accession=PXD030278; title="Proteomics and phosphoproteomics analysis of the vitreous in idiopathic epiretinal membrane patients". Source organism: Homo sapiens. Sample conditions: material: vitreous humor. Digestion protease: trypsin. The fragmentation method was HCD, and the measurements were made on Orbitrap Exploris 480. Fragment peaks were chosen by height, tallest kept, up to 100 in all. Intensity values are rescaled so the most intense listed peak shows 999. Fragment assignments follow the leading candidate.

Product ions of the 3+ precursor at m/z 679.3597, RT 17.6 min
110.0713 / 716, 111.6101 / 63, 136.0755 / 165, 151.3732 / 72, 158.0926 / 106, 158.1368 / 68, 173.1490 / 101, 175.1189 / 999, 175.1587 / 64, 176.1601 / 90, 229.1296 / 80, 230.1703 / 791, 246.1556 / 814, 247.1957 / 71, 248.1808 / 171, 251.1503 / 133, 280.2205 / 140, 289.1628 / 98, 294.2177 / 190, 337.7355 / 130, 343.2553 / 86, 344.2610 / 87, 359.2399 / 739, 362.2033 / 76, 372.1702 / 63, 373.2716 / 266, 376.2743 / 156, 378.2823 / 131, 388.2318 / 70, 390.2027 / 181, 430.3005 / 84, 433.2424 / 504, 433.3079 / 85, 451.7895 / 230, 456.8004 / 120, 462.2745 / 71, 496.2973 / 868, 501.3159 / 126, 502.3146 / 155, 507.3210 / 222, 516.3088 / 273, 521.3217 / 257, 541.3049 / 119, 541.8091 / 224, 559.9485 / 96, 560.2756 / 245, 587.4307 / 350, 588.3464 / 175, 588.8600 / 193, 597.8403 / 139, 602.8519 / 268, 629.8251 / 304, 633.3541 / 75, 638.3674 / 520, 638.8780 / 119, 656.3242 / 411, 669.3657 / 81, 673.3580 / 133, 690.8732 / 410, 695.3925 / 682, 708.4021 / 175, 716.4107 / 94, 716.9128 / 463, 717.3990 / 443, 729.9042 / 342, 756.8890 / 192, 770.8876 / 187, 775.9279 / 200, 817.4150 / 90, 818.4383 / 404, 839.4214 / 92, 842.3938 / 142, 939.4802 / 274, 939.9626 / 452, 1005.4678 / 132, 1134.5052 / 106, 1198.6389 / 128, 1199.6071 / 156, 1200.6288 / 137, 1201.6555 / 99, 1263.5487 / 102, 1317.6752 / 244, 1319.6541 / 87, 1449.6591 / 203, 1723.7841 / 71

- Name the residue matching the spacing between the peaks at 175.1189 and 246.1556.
  Difference 71.0367, in line with alanine (A) (residue mass 71.0371).

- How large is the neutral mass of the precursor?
  M = (m/z − 1.00728) × 3 = 2035.057 Da.

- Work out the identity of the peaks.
  175.12 (y1); 496.30 (y4); 246.16 (y2); 230.17 (cleaved tag); 359.24 (y3); 110.07 (immonium H); 695.39 (b8^2); 638.37 (b7^2); 587.43 (b1); 602.85 (b6^2); 521.32 (b5^2); 1449.66 (y12); 294.22 (b1^2); 770.89 (b9^2); 136.08 (immonium Y); 673.36 (prec-18^3); 456.80 (b4^2); 158.09 (y1-17); 839.42 (b10^2); 229.13 (y2-17)

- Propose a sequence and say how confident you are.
  (+229.16)-K(+229.16)PVEEYANC(+47.98)HLAR (strong)

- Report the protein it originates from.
  Serotransferrin (TF, P02787), residues 588 to 600.